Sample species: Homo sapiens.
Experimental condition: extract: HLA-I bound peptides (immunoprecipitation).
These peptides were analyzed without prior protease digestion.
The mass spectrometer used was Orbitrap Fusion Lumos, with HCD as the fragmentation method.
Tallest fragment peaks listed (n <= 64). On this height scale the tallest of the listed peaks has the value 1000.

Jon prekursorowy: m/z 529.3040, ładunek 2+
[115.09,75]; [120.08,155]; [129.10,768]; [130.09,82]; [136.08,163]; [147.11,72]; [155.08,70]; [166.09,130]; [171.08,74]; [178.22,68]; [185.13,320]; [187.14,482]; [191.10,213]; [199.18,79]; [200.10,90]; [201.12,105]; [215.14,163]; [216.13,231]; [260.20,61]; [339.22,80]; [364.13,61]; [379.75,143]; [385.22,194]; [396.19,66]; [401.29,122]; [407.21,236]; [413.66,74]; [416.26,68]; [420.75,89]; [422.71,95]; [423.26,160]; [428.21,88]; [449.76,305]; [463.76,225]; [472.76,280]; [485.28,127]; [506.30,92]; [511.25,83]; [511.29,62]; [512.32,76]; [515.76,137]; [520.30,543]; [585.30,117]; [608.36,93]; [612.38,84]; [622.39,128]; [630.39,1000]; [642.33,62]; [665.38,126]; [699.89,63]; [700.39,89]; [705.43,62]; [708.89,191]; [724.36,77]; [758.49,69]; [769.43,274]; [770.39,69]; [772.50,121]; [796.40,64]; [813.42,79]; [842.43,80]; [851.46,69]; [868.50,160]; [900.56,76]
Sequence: [-17.0265]-QTSKTQRLL [firm]
Modifications: cyclisation to pyroglutamate on the N-terminus
Error: +0.7 ppm
Share of listed intensity explained: 30%
Bonds covered: 6 of 8
Order taken from the database: Q1-T2, T5-Q6
Annotation:
  379.75 y6²⁺
  401.29 y3
  407.21 b7²⁺
  423.26 y7²⁺
  428.21 b4
  463.76 b8²⁺
  511.25 b5-H2O
  512.32 y4-NH3
  520.30 p-H2O²⁺
  612.38 y5-H2O
  630.39 y5
  758.49 y6
  796.40 b7-NH3
  813.42 b7